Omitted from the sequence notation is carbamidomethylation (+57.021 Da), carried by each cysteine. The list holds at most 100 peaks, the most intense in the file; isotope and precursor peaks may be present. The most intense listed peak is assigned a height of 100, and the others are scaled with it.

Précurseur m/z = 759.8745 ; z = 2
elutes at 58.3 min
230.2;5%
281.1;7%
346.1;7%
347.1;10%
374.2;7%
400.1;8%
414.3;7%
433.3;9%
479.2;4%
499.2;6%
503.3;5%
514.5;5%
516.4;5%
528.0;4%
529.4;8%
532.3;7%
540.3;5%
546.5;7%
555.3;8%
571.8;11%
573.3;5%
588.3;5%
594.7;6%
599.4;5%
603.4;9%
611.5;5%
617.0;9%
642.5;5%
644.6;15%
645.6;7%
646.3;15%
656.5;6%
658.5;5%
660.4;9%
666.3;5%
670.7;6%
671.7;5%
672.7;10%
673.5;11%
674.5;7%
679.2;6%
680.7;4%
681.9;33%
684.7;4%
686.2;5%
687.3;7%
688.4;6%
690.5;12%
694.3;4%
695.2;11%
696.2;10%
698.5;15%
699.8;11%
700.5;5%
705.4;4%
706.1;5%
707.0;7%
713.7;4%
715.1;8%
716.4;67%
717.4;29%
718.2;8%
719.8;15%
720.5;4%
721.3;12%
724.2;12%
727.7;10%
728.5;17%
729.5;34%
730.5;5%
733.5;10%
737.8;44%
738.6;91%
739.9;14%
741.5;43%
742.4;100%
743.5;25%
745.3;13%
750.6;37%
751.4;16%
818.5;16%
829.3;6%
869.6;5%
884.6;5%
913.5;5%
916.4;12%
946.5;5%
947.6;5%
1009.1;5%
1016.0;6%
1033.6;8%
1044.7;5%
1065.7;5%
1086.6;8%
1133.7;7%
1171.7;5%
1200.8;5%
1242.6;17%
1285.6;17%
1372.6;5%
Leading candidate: [Carbamyl]-LAEESQQSAGQISK
Estimated confidence: strong
Modifications: carbamylation on the N-terminus
Molecular formula: C61H103N19O26
Matched intensity: 17%
Backbone bonds with an ion: 11 of 13
Protein match: Methyl-accepting chemotaxis protein TlpC (tlpC, P39209)
Location: 427-440
Taxon: Bacillus subtilis
Neutral mass: 1517.734 Da
Fragment annotation: y3 347.1; y5 532.3; b5-H2O 555.3; b5 573.3; y6 603.4; y12++ 646.3; y13++ 681.9; y7 690.5; precursor-H2O++ 750.6; y8 818.5; b7 829.3; b8 916.4; y9 946.5; y10 1033.6; b12 1285.6; b13 1372.6

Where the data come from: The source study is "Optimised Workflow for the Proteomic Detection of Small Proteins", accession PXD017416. Biological source: Bacillus subtilis subsp. subtilis str. 168. Sample details: strain: 168 trp+; material: cells; extract: Lys-C digest; method: LTQ Orbitrap Elite, CID. The peptide ions were fragmented by CID. Fragment tolerance: 0.5 m/z.